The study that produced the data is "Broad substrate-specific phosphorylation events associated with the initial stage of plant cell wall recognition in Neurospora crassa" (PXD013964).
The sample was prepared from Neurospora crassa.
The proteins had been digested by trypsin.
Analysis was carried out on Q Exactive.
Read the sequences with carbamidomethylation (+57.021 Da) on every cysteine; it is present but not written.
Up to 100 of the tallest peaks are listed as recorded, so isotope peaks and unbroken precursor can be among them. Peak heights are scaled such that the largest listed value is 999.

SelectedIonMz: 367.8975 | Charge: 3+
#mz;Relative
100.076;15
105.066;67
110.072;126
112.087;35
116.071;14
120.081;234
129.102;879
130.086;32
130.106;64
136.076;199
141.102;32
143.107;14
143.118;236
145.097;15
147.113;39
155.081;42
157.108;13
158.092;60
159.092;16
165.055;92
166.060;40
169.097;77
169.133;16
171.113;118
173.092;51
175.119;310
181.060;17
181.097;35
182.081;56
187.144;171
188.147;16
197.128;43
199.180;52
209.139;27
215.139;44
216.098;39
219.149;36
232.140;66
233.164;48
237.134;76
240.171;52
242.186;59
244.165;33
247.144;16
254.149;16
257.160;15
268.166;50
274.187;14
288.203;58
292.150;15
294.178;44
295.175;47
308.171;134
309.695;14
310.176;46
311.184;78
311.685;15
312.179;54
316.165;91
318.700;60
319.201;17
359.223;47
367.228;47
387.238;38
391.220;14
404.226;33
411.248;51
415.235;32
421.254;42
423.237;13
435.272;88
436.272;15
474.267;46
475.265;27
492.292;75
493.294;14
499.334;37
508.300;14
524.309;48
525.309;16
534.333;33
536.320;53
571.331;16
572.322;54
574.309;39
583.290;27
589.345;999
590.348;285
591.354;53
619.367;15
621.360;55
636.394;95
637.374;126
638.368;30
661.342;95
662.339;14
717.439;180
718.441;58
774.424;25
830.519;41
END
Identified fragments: 175.12 y1 +R, 274.19 y2 +V, 421.25 y3 +F, 492.29 y4 +A, 589.35 y5 +P, 295.18 y5^2, 717.44 y6 +K, 359.22 y6^2, 830.52 y7 +L, 171.11 b2 +VA, 157.11 y1-H2O, 158.09 y1-NH3, 257.16 y2-NH3, 404.23 y3-NH3, 572.32 y5-NH3, 254.15 b3-H2O, 143.12 a2, 244.17 a3, 316.17 PAF internal, 415.24 PAFV internal, 112.09 imm. R-NH3, 120.08 imm. F, 493.29 y4+i, 590.35 y5+i, 591.35 y5+2i, 718.44 y6+i
Plausible peptides: {"VATLKPAFVR": 0.99}
Modifications: none | Chemical formula: C52H88N14O12 | Precursor error: +0.1 ppm | Explained intensity: 42% | Backbone bonds with an ion: 8 of 9 | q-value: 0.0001 | From protein: acetyl-CoA C-acetyltransferase (NCU09732, Q7SEJ3) | Species: Neurospora crassa | Measured neutral mass: 1100.671 Da | Order not shown by the fragments: V1-A2